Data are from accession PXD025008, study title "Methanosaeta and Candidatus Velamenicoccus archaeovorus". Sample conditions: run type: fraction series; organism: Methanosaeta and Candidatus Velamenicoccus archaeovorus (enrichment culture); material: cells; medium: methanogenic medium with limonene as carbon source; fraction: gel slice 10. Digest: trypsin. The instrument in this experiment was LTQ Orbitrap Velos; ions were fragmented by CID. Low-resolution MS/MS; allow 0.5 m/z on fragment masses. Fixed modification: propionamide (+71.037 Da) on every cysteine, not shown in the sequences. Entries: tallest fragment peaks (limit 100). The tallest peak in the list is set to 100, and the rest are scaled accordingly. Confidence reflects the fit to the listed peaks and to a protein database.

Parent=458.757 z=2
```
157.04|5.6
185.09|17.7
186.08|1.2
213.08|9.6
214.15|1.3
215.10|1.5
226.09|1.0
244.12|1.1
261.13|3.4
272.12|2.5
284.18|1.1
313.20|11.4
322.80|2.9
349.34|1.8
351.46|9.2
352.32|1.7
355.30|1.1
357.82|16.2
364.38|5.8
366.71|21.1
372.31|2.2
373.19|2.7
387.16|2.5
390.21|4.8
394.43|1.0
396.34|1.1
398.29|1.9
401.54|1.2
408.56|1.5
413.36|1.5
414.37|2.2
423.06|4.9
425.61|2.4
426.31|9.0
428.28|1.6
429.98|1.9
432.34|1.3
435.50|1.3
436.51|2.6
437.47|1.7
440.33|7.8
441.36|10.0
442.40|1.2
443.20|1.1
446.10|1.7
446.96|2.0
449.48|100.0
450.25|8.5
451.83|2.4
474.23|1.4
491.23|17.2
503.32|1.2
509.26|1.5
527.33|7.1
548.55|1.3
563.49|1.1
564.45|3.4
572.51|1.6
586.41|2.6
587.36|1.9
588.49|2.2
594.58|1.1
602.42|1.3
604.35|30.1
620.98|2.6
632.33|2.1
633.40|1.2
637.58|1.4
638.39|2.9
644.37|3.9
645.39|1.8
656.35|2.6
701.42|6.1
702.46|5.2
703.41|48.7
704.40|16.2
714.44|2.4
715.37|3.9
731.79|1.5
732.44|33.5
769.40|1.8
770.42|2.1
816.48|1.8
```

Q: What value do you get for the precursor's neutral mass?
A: 915.499 Da, which is the difference m/z − 1.00728 multiplied by 2.

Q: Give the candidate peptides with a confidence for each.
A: ALQLTENK (prob. 0.99)

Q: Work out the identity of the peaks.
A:
mz,ion
185.09,b2
261.13,y2
313.20,b3
357.82,y6-H2O(2+)
366.71,y6(2+)
373.19,y3-NH3
390.21,y3
426.31,b4
449.48,parent-H2O(2+)
491.23,y4
527.33,b5
586.41,y5-H2O
604.35,y5
638.39,b6-H2O
656.35,b6
714.44,y6-H2O
715.37,y6-NH3
732.44,y6
770.42,b7

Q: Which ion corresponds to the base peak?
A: What appears at m/z 449.48 is parent-H2O(2+), namely the whole peptide after loss of water.

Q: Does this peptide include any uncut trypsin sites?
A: Missed cleavages: none.

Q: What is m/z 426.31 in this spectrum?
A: m/z 426.31 is assigned as b4, that is, the first 4 residues (ALQL), charge 1+.